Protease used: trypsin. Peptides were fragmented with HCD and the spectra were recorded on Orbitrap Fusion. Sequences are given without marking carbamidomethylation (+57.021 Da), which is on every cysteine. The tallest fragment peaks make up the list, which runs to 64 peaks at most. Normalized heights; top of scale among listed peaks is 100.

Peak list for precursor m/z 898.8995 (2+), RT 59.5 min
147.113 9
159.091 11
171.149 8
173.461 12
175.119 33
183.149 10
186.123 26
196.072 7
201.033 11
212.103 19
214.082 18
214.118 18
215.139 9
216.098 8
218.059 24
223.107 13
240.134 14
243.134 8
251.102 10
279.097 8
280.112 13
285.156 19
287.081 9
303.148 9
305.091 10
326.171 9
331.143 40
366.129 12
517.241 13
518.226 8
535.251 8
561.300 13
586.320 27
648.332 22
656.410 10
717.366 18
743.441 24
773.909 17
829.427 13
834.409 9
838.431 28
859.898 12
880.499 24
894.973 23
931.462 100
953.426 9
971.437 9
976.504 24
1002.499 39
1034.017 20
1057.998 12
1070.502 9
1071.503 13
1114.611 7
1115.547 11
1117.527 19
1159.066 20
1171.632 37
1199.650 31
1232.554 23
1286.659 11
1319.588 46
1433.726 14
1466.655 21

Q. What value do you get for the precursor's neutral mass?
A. The value is 1795.784 Da, the product of (m/z − 1.00728) and 2.

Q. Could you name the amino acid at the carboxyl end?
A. That is arginine (R).

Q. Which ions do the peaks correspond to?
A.
m/z 175.119: y1 +R
m/z 561.300: y5
m/z 648.332: y6 +S
m/z 834.409: y7 +W
m/z 931.462: y8 +P
m/z 1002.499: y9 +A
m/z 1117.527: y10 +D
m/z 1232.554: y11 +D
m/z 1319.588: y12 +S
m/z 1466.655: y13 +F
m/z 331.143: b3 +LGC
m/z 303.148: a3
m/z 159.091: imm. W

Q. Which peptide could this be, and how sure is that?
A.
* LGCFSDDAPWSGTLDR | 99%